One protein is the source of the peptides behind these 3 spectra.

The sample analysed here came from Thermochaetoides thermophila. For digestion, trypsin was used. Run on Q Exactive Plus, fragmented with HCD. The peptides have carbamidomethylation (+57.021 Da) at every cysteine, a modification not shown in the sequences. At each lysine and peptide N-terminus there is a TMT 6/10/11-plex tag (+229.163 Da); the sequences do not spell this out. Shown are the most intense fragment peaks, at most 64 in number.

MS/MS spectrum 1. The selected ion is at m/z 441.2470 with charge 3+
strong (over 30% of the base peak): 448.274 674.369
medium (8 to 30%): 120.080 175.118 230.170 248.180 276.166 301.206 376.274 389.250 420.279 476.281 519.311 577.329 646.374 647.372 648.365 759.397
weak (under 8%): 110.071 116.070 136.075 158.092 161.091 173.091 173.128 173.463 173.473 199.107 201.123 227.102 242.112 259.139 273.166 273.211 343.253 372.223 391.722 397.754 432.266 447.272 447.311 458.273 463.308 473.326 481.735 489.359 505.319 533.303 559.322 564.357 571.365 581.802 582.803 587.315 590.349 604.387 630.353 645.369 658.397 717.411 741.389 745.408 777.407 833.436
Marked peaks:
| m/z | ion |
|---|---|
| 175.118 | y1 |
| 276.166 | y2 |
| 389.250 | y3 |
| 476.281 | y4 |
| 577.329 | y5 |
| 648.365 | y6 |
| 777.407 | y7 |
| 301.206 | b1 |
| 448.274 | b2 |
| 674.369 | b4 |
| 745.408 | b5 |
| 158.092 | y1-NH3 |
| 259.139 | y2-NH3 |
| 372.223 | y3-NH3 |
| 458.273 | y4-H2O |
| 559.322 | y5-H2O |
| 630.353 | y6-H2O |
| 759.397 | y7-H2O |
| 273.211 | a1 |
| 420.279 | a2 |
| 646.374 | a4 |
| 717.411 | a5 |
| 173.091 | internal-AT |
| 173.128 | internal-SL-CO |
| 199.107 | internal-PE-CO |
| 201.123 | internal-SL |
| 227.102 | internal-PE |
| 120.080 | imm. F |
| 230.170 | whole tag |
Candidate: AFPEATSLTR
Posterior probability: 99%
Competing matches: -
Further peaks fit a co-eluting peptide: AFAAGADIK, 3+, precursor 441.27. Ions: y1 376.274, y2 489.359, b3 519.311, b4 590.349, y3 604.387, b5 647.372, b7 833.436

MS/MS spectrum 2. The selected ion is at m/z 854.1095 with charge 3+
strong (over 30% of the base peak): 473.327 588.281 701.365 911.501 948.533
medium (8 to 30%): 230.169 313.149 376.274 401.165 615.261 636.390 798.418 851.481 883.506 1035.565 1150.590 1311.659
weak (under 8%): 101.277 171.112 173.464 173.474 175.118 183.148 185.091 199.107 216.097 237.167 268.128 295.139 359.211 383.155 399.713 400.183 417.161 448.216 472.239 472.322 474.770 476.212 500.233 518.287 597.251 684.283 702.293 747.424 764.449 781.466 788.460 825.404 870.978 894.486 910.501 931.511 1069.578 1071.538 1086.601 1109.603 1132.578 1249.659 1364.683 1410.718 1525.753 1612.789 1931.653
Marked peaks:
| m/z | ion |
|---|---|
| 376.274 | y1 |
| 473.327 | y2 |
| 237.167 | y2(2+) |
| 636.390 | y3 |
| 764.449 | y4 |
| 851.481 | y5 |
| 948.533 | y6 |
| 474.770 | y6(2+) |
| 1035.565 | y7 |
| 518.287 | y7(2+) |
| 1150.590 | y8 |
| 1249.659 | y9 |
| 1364.683 | y10 |
| 825.404 | y13(2+) |
| 359.211 | b1 |
| 588.281 | b3 |
| 701.365 | b4 |
| 798.418 | b5 |
| 911.501 | b6 |
| 1109.603 | b8 |
| 1311.659 | b10 |
| 1410.718 | b11 |
| 1525.753 | b12 |
| 1612.789 | b13 |
| 747.424 | y4-NH3 |
| 931.511 | y6-NH3 |
| 1132.578 | y8-H2O |
| 883.506 | a6 |
| 171.112 | internal-PT-CO |
| 185.091 | internal-SP |
| 199.107 | internal-PT |
| 216.097 | internal-SQ |
| 295.139 | internal-PSQ-H2O |
| 313.149 | internal-PSQ |
| 400.183 | internal-SPSQ |
| 401.165 | internal-PTSD |
| 417.161 | internal-SDVD |
| 476.212 | internal-PSQY |
| 500.233 | internal-PTSDV |
| 615.261 | internal-PTSDVD |
| 230.169 | whole tag |
Candidate: ENDLPIPTSDVDSPSQYPK
Posterior probability: 99%
Competing matches: -

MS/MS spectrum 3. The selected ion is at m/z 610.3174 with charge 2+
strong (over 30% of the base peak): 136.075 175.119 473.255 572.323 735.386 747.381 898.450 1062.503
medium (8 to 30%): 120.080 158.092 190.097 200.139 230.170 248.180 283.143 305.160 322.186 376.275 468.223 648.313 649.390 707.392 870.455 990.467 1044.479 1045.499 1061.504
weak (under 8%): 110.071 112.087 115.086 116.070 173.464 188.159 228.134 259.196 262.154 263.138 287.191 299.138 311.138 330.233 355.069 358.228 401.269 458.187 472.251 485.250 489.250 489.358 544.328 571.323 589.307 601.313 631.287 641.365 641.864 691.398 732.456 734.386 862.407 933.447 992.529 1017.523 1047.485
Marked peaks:
| m/z | ion |
|---|---|
| 175.119 | y1 |
| 322.186 | y2 |
| 485.250 | y3 |
| 648.313 | y4 |
| 747.381 | y5 |
| 862.407 | y6 |
| 933.447 | y7 |
| 287.191 | b1 |
| 358.228 | b2 |
| 473.255 | b3 |
| 572.323 | b4 |
| 735.386 | b5 |
| 898.450 | b6 |
| 158.092 | y1-NH3 |
| 305.160 | y2-NH3 |
| 468.223 | y3-NH3 |
| 631.287 | y4-NH3 |
| 259.196 | a1 |
| 330.233 | a2 |
| 544.328 | a4 |
| 707.392 | a5 |
| 870.455 | a6 |
| 601.313 | precursor-H2O(2+) |
| 263.138 | internal-VY |
| 283.143 | internal-YF-CO |
| 311.138 | internal-YF |
| 112.087 | imm. R-NH3 |
| 120.080 | imm. F |
| 136.075 | imm. Y |
| 230.170 | whole tag |
Candidate: GADVYYFR
Posterior probability: 99%
Competing matches: -

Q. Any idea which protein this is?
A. O-methyltransferase C-terminal domain-containing protein (CTHT_0014040, G0S1L6, Chaetomium thermophilum).

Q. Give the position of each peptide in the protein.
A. ENDLPIPTSDVDSPSQYPK (107-125), AFPEATSLTR (262-271), GADVYYFR (402-409).

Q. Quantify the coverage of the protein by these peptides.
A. 37 of 523 residues, which is 7%.